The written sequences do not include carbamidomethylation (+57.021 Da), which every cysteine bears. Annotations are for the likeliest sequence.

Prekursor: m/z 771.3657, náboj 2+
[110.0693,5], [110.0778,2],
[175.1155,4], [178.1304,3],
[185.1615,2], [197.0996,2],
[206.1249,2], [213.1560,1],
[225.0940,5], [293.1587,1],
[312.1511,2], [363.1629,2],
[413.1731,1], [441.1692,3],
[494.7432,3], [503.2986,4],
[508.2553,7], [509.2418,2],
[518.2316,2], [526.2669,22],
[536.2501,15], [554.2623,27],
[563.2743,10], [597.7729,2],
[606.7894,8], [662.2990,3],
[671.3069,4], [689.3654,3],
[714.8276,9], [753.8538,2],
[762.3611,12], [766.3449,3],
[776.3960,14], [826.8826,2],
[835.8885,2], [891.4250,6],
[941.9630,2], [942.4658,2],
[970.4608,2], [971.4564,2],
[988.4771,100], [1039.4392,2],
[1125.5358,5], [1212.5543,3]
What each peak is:
503.2986 y4
689.3654 y6
776.3960 y7
891.4250 y8
988.4771 y9
494.7432 y9^2+
1125.5358 y10
563.2743 y10^2+
606.7894 y11^2+
671.3069 y12^2+
714.8276 y13^2+
554.2623 b5
766.3449 b7
1039.4392 b10
970.4608 y9-H2O
971.4564 y9-NH3
662.2990 y12-H2O^2+
536.2501 b5-H2O
526.2669 a5
762.3611 precursor-H2O^2+
Peptide: LSESHPDSGEQTVR
Reliability: almost certain
Other candidates: -
Calculated monoisotopic mass: 1540.7118 Da | Error: +3.3 ppm | Share of listed intensity explained: 80% | Bond coverage: 9 of 13 | Protein match: Platelet-derived growth factor receptor beta (PDGFRB, P09619) | Residues: 422-435

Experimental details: The sample analysed here came from Homo sapiens. Tandem mass spectra were obtained by HCD.